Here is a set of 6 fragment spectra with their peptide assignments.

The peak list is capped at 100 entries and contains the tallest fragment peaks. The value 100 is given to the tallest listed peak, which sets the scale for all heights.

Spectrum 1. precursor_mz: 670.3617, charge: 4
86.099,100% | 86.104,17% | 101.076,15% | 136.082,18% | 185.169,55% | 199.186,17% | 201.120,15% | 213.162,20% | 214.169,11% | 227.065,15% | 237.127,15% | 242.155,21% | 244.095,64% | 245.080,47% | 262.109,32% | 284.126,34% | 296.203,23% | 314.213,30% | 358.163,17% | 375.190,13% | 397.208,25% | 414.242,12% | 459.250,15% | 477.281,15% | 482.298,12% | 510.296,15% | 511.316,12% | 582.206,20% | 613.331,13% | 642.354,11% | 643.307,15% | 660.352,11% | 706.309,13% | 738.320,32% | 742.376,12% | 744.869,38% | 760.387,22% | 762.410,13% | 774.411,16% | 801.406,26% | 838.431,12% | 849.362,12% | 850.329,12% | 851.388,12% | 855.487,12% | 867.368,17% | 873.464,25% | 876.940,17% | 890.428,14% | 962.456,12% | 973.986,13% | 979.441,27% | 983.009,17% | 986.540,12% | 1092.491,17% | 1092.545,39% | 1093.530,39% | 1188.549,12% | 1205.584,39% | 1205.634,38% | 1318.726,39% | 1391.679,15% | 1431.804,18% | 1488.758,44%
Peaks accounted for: y2 +QD 262.109; y3 +L 375.190; b2 +IV 213.162; b3 +T 314.213; b4 +Y 477.281; b7 +PGE 760.387; b8 +L 873.464; b9 +L 986.540; b18²⁺ 983.009; y2-H2O 244.095; y2-NH3 245.080; y3-NH3 358.163; y15-NH3²⁺ 838.431; b3-H2O 296.203; b6-H2O 613.331; b7-H2O 742.376; b18-H2O²⁺ 973.986; a2 185.169; int. PGE 284.126; int. PGEL 397.208; int. PGELL 510.296; L/I immonium 86.099
Matches:
- IVTYPGELLLQGVHDDVDIILLQD [fairly confident]
Precursor mass error: -1.4 ppm; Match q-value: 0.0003

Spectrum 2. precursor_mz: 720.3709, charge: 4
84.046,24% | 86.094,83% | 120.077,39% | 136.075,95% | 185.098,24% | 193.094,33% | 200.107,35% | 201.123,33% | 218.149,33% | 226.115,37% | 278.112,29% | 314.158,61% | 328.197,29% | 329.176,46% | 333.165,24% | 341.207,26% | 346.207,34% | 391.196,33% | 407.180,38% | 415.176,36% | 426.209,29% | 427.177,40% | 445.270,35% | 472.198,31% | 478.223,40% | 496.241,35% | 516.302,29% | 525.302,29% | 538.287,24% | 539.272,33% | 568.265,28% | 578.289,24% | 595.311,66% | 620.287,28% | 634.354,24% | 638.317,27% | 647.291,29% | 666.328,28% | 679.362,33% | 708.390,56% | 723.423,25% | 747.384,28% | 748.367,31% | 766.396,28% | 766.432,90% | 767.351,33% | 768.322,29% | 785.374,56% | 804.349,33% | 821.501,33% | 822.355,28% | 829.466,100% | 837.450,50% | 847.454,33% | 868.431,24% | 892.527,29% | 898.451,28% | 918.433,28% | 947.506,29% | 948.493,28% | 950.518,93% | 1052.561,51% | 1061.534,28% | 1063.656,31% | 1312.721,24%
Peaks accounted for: y2 +AK 218.149; y3 +Q 346.207; y4 +V 445.270; y7 +SYA 766.396; y8 +A 837.450; y9 +L 950.518; y16²⁺ 829.466; b7 785.374; b8 +I 898.451; b9 +Y 1061.534; y2-NH3 201.123; y3-H2O 328.197; y3-NH3 329.176; b6-H2O 638.317; b7-H2O 767.351; int. PPETA 496.241; int. PPETAV 595.311; L/I immonium 86.094; Y immonium 136.075
Matches:
- EAILNDEIYC(cam)PPETAVLLASYAVQAK [fairly confident]
Precursor mass error: +2.6 ppm; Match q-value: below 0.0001

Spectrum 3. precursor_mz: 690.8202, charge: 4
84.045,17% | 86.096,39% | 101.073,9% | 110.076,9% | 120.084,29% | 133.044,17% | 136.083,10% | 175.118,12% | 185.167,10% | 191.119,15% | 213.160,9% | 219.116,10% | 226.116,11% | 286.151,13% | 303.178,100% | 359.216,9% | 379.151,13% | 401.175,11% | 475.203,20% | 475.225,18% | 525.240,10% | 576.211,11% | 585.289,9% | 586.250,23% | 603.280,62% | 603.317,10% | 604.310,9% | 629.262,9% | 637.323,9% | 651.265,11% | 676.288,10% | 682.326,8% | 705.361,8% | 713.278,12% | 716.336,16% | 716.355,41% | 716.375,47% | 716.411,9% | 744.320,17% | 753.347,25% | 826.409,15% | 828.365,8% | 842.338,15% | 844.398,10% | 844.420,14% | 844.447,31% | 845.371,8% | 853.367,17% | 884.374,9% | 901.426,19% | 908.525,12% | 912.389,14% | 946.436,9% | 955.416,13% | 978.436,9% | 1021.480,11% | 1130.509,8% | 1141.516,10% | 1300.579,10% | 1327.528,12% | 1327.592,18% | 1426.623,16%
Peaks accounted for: y1 +R 175.118; y2 +Q 303.178; y4 +GD 475.225; y5 +Q 603.280; y6 +L 716.375; y7 +Q 844.420; b2 +FA 219.116; b3 +C(cam) 379.151; b6 +NGT 651.265; y2-NH3 286.151; y3-NH3 401.175; y5-NH3 586.250; y7-H2O 826.409; a2 191.119; int. VI-CO 185.167; int. VI 213.160; E-H2O immonium 84.045; L/I immonium 86.096; F immonium 120.084; C(cam) immonium 133.044
Matches:
- FAC(cam)NGTVIEHPEYGEVIQLQGDQR [fairly confident]
Precursor mass error: -16.5 ppm; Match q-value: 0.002

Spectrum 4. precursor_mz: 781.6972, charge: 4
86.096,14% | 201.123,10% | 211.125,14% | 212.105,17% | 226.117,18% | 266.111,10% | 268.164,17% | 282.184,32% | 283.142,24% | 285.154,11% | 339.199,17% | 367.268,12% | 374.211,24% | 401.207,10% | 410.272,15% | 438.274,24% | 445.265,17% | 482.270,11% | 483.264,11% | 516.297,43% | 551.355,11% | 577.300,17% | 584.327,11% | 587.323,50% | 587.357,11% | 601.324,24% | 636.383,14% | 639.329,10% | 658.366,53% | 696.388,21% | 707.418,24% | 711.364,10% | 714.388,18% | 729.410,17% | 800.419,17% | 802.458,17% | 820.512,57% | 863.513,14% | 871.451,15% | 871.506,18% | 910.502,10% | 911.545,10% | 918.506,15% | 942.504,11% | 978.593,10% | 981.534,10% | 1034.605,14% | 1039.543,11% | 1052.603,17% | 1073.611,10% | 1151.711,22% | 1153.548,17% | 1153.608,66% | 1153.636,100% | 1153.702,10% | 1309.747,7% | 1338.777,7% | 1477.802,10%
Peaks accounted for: y4 374.211; y6 +AA 516.297; y7 +A 587.323; y8 +A 658.366; y9 +A 729.410; y12 +AAA 942.504; y14 +PN 1153.608; y14²⁺ 577.300; b6 601.324; b11 1052.603; y13-NH3 1039.543; y31-NH3²⁺ 1338.777; b7-H2O 696.388; b11-H2O 1034.605; int. PGA 226.117; int. PLA 282.184; int. PNA 283.142; int. AAAA 285.154; int. PVAAV 438.274; L/I immonium 86.096
Matches:
- ETSLLGLPVAAVPGALSPLAIPNAAAAAAAAAAGR [fairly confident]
Precursor mass error: +4.6 ppm; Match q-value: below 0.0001

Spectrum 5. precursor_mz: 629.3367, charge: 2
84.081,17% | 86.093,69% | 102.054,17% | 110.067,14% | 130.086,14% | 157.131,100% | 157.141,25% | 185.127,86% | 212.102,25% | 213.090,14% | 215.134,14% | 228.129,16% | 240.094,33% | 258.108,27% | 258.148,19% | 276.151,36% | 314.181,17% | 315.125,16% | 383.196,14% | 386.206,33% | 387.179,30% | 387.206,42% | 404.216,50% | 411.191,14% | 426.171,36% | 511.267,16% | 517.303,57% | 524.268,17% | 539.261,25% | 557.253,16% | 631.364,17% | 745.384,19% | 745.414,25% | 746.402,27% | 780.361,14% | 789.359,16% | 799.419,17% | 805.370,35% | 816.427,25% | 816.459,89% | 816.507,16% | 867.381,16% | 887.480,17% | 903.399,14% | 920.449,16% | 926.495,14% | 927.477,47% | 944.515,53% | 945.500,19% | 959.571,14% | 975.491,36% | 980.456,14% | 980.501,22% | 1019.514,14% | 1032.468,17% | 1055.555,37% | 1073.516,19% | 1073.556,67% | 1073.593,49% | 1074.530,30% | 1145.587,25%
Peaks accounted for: y2 +EK 276.151; y3 +Q 404.216; y4 +L 517.303; y6 +DL 745.414; y7 +A 816.459; y8 +Q 944.515; y9 +E 1073.556; b2 +AI 185.127; y1-NH3 130.086; y2-H2O 258.148; y3-H2O 386.206; y7-NH3 799.419; y8-H2O 926.495; y8-NH3 927.477; y9-H2O 1055.555; a2 157.131; int. EQ 258.108; K-NH3 immonium 84.081
Matches:
- AIEQADLLQEK [confident]
Precursor mass error: -1.9 ppm; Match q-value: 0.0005

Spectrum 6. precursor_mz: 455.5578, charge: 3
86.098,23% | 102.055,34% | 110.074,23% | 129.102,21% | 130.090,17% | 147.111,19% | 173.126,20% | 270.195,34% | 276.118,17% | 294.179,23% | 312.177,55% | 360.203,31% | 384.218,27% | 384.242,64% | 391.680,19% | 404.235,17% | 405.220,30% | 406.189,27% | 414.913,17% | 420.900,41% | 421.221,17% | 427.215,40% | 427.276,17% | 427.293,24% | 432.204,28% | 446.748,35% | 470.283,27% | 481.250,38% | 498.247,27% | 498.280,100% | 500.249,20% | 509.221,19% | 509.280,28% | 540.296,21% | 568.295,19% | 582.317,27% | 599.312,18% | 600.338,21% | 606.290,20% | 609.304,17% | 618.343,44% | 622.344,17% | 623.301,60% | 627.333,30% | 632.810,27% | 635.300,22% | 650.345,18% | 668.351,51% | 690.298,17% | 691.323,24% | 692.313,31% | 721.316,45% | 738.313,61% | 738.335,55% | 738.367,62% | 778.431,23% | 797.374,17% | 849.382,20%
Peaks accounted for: y1 +K 147.111; y2 +F 294.179; y4 +SQ 509.280; y6 +DN 738.335; b2 +RI 270.195; b3 +N 384.242; b4 +N 498.280; b5 +E 627.333; y1-H2O 129.102; y1-NH3 130.090; y3-H2O 404.235; y3-NH3 405.220; y5-NH3 606.290; y6-NH3 721.316; y7-H2O 849.382; b4-NH3 481.250; b5-H2O 609.304; a4 470.283; L/I immonium 86.098; E immonium 102.055
Matches:
- RINNEDNSQFK [confident]
Precursor mass error: +2.6 ppm; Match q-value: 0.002

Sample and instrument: Sample from Homo sapiens. The digest was prepared with trypsin. What were the spectra measured on? TripleTOF 5600.